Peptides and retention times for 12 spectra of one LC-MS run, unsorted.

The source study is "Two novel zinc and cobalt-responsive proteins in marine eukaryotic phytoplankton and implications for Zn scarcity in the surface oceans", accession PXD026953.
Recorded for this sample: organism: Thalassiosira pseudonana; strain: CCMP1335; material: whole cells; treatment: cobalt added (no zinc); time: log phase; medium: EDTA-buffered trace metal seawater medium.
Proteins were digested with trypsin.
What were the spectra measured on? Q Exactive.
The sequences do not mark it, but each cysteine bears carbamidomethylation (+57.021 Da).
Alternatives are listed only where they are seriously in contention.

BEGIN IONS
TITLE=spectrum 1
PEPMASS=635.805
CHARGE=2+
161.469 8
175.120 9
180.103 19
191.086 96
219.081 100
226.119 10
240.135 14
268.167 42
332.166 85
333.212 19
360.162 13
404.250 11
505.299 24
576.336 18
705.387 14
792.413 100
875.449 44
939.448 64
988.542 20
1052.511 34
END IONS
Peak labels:
a2: 191.086
b2: 219.081
b3-CH4SO: 268.167
b3: 332.166
y3: 333.212
y4: 404.250
y5: 505.299
y6: 576.336
y7: 705.387
y8: 792.413
y9-CH4SO: 875.449
y9: 939.448
Sequence: M[Oxidation]ALM[Oxidation]SEATASVK
Estimated confidence: almost certain
Alternative assignments: none close
RT (min): 34.2

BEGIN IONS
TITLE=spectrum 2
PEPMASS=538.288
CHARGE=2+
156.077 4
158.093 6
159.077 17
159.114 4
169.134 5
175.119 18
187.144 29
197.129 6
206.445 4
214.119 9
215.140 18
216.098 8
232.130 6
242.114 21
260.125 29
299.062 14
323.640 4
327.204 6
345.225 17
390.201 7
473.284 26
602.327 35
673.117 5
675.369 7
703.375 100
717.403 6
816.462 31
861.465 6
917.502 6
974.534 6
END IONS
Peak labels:
y1-NH3: 158.093
b2: 159.077
y1: 175.119
int. TL-CO: 187.144
int. TL-H2O: 197.129
int. TL: 215.140
a3: 232.130
b3-H2O: 242.114
b3: 260.125
y3: 345.225
y4: 473.284
y5: 602.327
y6: 703.375
y7: 816.462
y8: 917.502
y9: 974.534
Sequence: TGTLTEQGLR
Estimated confidence: almost certain
Alternative assignments: none close
RT (min): 40.9

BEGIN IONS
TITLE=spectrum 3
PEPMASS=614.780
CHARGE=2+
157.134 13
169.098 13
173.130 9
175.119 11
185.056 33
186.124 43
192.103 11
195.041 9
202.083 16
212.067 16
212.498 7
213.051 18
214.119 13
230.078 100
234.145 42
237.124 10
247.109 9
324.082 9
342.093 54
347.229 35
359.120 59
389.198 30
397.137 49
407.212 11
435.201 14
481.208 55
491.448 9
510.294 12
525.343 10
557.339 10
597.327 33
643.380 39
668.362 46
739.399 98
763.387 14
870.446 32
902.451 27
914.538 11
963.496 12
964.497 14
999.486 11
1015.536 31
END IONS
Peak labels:
a2: 202.083
b2-H2O: 212.067
b2-NH3: 213.051
b2: 230.078
y2: 234.145
b3-NH3: 342.093
y3: 347.229
b3: 359.120
y4: 510.294
y5: 597.327
y6: 668.362
y7: 739.399
y8: 870.446
y9: 999.486
Sequence: DNEMAASYISK
Estimated confidence: almost certain
Alternative assignments: none close
RT (min): 50.9

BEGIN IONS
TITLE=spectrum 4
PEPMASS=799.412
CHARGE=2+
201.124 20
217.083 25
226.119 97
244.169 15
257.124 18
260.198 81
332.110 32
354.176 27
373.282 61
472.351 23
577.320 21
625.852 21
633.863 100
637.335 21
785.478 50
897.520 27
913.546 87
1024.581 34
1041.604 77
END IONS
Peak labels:
b2: 217.083
int. PQ: 226.119
int. QQ: 257.124
y2: 260.198
b3: 332.110
int. PQQ: 354.176
y3: 373.282
y4: 472.351
y11++: 633.863
y8: 913.546
y9-NH3: 1024.581
y9: 1041.604
Sequence: TDDPQQQQANVILK
Estimated confidence: almost certain
Alternative assignments: none close
RT (min): 50.2

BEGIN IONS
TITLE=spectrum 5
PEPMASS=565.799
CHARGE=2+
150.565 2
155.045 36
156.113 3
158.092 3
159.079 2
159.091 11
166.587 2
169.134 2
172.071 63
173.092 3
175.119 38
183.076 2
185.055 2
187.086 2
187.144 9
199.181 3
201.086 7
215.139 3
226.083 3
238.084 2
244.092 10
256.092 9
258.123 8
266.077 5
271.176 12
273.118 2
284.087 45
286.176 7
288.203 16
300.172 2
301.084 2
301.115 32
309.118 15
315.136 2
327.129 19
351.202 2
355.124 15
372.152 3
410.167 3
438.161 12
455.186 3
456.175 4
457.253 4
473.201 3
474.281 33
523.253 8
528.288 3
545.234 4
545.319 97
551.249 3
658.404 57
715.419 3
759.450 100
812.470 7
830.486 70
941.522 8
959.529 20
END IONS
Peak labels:
b2-NH3: 155.045
y1-NH3: 158.092
immonium W: 159.091
b2: 172.071
int. AT: 173.092
y1: 175.119
int. EA-H2O: 183.076
int. TI-CO: 187.144
int. EA: 201.086
int. TI: 215.139
int. NE-H2O: 226.083
int. NE: 244.092
int. AW: 258.123
y2-NH3: 271.176
a3: 273.118
b3-NH3: 284.087
int. ATI: 286.176
y2: 288.203
int. WL: 300.172
b3: 301.115
b4-NH3: 355.124
b4: 372.152
b5-H2O: 455.186
b5-NH3: 456.175
y3-NH3: 457.253
b5: 473.201
y3: 474.281
y4-NH3: 528.288
y4: 545.319
y5: 658.404
y6: 759.450
y7-H2O: 812.470
y7: 830.486
y8-H2O: 941.522
y8: 959.529
Sequence: GNEATIAWLR
Estimated confidence: almost certain
Alternative assignments: none close
RT (min): 83.0

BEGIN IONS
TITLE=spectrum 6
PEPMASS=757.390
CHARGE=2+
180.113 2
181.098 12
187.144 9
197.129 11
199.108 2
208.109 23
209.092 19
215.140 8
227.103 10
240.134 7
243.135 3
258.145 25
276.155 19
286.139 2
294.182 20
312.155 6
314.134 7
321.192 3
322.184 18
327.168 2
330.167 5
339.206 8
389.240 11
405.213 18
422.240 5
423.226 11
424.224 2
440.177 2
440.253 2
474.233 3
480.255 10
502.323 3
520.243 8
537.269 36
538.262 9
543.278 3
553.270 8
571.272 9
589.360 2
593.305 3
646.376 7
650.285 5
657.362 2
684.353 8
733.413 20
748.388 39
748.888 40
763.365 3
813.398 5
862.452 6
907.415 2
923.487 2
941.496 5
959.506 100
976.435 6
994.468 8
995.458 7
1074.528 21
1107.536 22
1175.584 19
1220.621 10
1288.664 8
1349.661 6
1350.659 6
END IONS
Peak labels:
int. IT-CO: 187.144
int. IT-H2O: 197.129
int. PE-CO: 199.108
b2-H2O: 208.109
b2-NH3: 209.092
int. IT: 215.140
int. PE: 227.103
int. IE: 243.135
y2-H2O: 258.145
y2: 276.155
int. ITD-H2O: 312.155
int. TDP: 314.134
b3-H2O: 321.192
int. ITD: 330.167
b3: 339.206
y3: 389.240
b4-H2O: 422.240
b4-NH3: 423.226
b4: 440.253
y9++: 480.255
y4: 502.323
b5-H2O: 537.269
int. PESGSL: 571.272
y5: 589.360
y6: 646.376
y13-H2O++: 684.353
y7: 733.413
precursor-H2O++: 748.388
precursor-NH3++: 748.888
b7-H2O: 763.365
y8: 862.452
b9-H2O: 907.415
y9-H2O: 941.496
y9: 959.506
y10: 1074.528
b11-H2O: 1107.536
y11: 1175.584
b12-H2O: 1220.621
y12: 1288.664
b13-H2O: 1349.661
b13-NH3: 1350.659
Sequence: QPITDPESGSLIEK
Estimated confidence: almost certain
Alternative assignments: none close
RT (min): 59.8

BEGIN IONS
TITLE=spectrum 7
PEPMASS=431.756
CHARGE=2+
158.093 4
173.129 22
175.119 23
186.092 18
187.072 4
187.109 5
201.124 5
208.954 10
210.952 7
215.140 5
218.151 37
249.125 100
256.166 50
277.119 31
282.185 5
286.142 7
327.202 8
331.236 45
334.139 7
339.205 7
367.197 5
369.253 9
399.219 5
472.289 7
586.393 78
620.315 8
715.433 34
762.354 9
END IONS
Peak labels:
int. EG: 187.072
y2-NH3: 201.124
y2: 218.151
a2: 249.125
int. GVV: 256.166
b2: 277.119
int. EGV: 286.142
y3: 331.236
b3: 334.139
int. GVVL: 369.253
y6: 586.393
y7: 715.433
Sequence: FEGVVLAK
Estimated confidence: almost certain
Alternative assignments: none close
RT (min): 58.9

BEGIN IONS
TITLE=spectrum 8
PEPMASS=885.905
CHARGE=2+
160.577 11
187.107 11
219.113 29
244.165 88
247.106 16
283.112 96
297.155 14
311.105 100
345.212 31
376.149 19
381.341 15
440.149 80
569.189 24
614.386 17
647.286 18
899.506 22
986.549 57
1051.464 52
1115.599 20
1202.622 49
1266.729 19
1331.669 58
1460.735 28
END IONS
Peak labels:
y2: 244.165
b2-CH4SO: 247.106
a2: 283.112
b2: 311.105
y3: 345.212
b3-CH4SO: 376.149
b3: 440.149
b4: 569.189
y6: 614.386
y10: 986.549
y11: 1115.599
y12: 1202.622
y13: 1331.669
Sequence: M[Oxidation]YEESESGVEGLVTPK
Estimated confidence: almost certain
Alternative assignments: none close
RT (min): 68.3

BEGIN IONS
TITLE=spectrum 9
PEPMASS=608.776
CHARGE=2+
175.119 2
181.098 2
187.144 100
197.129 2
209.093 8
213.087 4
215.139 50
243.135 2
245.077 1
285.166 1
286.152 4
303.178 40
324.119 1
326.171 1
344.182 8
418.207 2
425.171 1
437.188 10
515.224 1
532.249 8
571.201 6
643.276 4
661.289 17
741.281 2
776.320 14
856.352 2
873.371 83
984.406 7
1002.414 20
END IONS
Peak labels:
y1: 175.119
a2: 187.144
b2-H2O: 197.129
int. PD: 213.087
b2: 215.139
int. LE: 243.135
int. DE: 245.077
y2-H2O: 285.166
y2-NH3: 286.152
y2: 303.178
b3-H2O: 326.171
b3: 344.182
y3: 418.207
y7++: 437.188
y4-NH3: 515.224
y4: 532.249
int. PDEND: 571.201
y5-H2O: 643.276
y5: 661.289
y6: 776.320
y7-NH3: 856.352
y7: 873.371
y8-H2O: 984.406
y8: 1002.414
Sequence: TLEPDENDQR
Estimated confidence: almost certain
Alternative assignments: none close
RT (min): 23.8

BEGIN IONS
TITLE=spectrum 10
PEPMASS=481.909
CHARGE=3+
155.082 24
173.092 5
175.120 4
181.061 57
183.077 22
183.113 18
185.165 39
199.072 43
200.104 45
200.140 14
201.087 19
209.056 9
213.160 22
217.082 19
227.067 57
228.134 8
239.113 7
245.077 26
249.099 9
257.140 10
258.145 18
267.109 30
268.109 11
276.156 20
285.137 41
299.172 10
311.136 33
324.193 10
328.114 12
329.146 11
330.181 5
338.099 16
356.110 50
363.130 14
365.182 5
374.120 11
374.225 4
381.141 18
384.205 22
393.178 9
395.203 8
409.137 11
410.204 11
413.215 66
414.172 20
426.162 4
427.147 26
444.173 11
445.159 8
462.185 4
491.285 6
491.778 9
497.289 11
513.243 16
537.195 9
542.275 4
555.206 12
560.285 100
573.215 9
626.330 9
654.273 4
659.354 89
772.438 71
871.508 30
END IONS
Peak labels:
int. EA-CO: 173.092
int. EA-H2O: 183.077
int. VL-CO: 185.165
int. AQ: 200.104
int. QV-CO: 200.140
int. EA: 201.087
int. VL: 213.160
a2: 217.082
b2-H2O: 227.067
int. QV: 228.134
int. HE-CO: 239.113
b2: 245.077
int. HE-H2O: 249.099
int. FH-CO: 257.140
y2-H2O: 258.145
int. HE: 267.109
y2: 276.156
int. FH: 285.137
int. AQV: 299.172
int. EAQ-H2O: 311.136
int. EAQ: 329.146
y5++: 330.181
b3-H2O: 356.110
b3: 374.120
int. VFH: 384.205
y3-H2O: 395.203
y3: 413.215
b4-H2O: 427.147
int. DEAQ: 444.173
b4: 445.159
y8-H2O++: 491.285
y8-NH3++: 491.778
int. LVFH: 497.289
y4-H2O: 542.275
b5-H2O: 555.206
y4: 560.285
b5: 573.215
b6-H2O: 654.273
y5: 659.354
y6: 772.438
y7: 871.508
Sequence: EDEAQVLVFHEK
Estimated confidence: almost certain
Alternative assignments: none close
RT (min): 65.1

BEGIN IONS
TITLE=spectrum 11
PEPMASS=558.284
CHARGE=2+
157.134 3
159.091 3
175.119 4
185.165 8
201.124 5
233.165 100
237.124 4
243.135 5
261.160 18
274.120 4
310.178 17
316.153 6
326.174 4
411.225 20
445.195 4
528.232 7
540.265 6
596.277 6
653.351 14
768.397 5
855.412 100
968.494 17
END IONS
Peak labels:
int. LS: 201.124
a2: 233.165
int. LE: 243.135
b2: 261.160
y2: 310.178
int. LSD: 316.153
y3: 411.225
int. SDLE: 445.195
y4: 540.265
y5: 653.351
y7: 855.412
y8: 968.494
Sequence: FLSDLETYK
Estimated confidence: almost certain
Alternative assignments: none close
RT (min): 71.7

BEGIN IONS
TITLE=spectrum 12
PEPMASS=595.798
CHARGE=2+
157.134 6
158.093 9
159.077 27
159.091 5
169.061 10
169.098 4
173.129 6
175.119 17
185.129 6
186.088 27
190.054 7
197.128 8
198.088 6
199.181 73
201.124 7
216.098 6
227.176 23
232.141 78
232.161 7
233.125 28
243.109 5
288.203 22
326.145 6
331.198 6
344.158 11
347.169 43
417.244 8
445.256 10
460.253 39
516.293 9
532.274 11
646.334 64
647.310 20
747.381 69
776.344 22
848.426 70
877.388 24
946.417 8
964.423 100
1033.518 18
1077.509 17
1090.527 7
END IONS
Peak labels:
y1-NH3: 158.093
y1: 175.119
a2: 199.181
b2: 227.176
y2: 288.203
y3: 417.244
y4: 532.274
y6: 776.344
y7: 877.388
y8-H2O: 946.417
y8: 964.423
y9: 1077.509
Sequence: LLSTEDDEIR
Estimated confidence: almost certain
Alternative assignments: none close
RT (min): 50.7